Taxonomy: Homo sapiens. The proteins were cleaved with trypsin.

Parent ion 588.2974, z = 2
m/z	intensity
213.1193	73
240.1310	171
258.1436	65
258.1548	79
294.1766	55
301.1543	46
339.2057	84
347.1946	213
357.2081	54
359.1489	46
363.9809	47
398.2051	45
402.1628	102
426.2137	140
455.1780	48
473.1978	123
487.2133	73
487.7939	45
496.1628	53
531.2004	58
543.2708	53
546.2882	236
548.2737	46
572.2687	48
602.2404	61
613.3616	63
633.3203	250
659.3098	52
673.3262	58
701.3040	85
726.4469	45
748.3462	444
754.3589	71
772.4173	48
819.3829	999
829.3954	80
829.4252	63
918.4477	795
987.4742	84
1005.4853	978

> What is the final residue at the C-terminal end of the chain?
That is lysine (K).

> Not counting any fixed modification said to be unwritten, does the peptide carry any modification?
Yep: carbamidomethylation on the N-terminus.

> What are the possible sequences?
[+57.0215]-LSVADSQAEAK 85%

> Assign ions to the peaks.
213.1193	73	none
240.1310	171	b2-H2O
258.1436	65	b2
258.1548	79	none
294.1766	55	none
301.1543	46	none
339.2057	84	b3-H2O
347.1946	213	y3
357.2081	54	b3
359.1489	46	none
363.9809	47	none
398.2051	45	none
402.1628	102	internal ADSQ
426.2137	140	none
455.1780	48	none
473.1978	123	none
487.2133	73	none
487.7939	45	none
496.1628	53	none
531.2004	58	none
543.2708	53	b5
546.2882	236	y5
548.2737	46	none
572.2687	48	none
602.2404	61	none
613.3616	63	none
633.3203	250	y6
659.3098	52	none
673.3262	58	none
701.3040	85	none
726.4469	45	none
748.3462	444	y7
754.3589	71	none
772.4173	48	none
819.3829	999	y8
829.3954	80	b8
829.4252	63	none
918.4477	795	y9
987.4742	84	y10-H2O
1005.4853	978	y10